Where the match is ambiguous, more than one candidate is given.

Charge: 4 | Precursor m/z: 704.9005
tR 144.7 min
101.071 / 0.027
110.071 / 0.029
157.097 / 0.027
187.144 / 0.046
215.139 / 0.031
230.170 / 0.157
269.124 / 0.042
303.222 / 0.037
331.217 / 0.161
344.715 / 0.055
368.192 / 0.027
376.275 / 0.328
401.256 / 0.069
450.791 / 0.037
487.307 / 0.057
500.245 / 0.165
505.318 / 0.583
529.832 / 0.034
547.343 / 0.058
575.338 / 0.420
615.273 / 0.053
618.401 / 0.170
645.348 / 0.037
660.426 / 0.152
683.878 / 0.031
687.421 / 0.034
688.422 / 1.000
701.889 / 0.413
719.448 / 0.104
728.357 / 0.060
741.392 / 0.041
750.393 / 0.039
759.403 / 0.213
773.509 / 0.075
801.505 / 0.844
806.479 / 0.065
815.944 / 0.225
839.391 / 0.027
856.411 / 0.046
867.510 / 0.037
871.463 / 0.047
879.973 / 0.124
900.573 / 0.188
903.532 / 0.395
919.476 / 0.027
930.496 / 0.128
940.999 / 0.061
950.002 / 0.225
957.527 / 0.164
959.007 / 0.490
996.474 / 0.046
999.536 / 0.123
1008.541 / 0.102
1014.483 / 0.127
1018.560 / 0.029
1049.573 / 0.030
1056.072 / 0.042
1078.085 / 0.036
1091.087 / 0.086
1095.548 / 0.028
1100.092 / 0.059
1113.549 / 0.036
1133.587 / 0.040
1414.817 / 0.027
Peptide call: (+229.16)-TPFLLVGTQIDLRDDPSTIEK(+229.16) (confidence 99%)
Modifications: a TMT 6/10/11-plex tag on the N-terminus and a TMT 6/10/11-plex tag on K21 | Calculated monoisotopic mass: 2815.5737 Da | Explained intensity: 89% | Measured neutral mass: 2815.573 Da | Stretches of unproven order: P2-F3
Matched peaks:
  101.071 imm. Q
  157.097 int. VG
  187.144 int. TI-CO
  215.139 int. TI
  230.170 intact tag
  303.222 a(1)
  331.217 b(1)
  376.275 y(1)
  487.307 y(2)-H2O
  500.245 int. DLRD
  505.318 y(2)
  547.343 a(3)
  575.338 b(3)
  618.401 y(3)
  645.348 y(9)(2+)
  660.426 a(4)
  688.422 b(4)
  701.889 y(10)(2+)
  719.448 y(4)
  750.393 y(11)-H2O(2+)
  759.403 y(11)(2+)
  773.509 a(5)
  801.505 b(5)
  806.479 y(5)
  815.944 y(12)(2+)
  871.463 y(13)-NH3(2+)
  879.973 y(13)(2+)
  900.573 b(6)
  903.532 y(6)
  930.496 y(14)(2+)
  950.002 y(15)-H2O(2+)
  957.527 b(15)(2+)
  959.007 y(15)(2+)
  999.536 y(16)-H2O(2+)
  1008.541 y(16)(2+)
  1018.560 y(7)
  1049.573 b(17)(2+)
  1056.072 y(17)-H2O(2+)
  1091.087 b(18)-H2O(2+)
  1100.092 b(18)(2+)
  1133.587 y(8)
  1414.817 b(11)

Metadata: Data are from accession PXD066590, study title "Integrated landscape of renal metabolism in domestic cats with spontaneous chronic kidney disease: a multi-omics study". The sample under study is from Felis catus. Conditions of this sample: material: kidney medulla. enzyme=trypsin. MS/MS acquired on Orbitrap Fusion Lumos.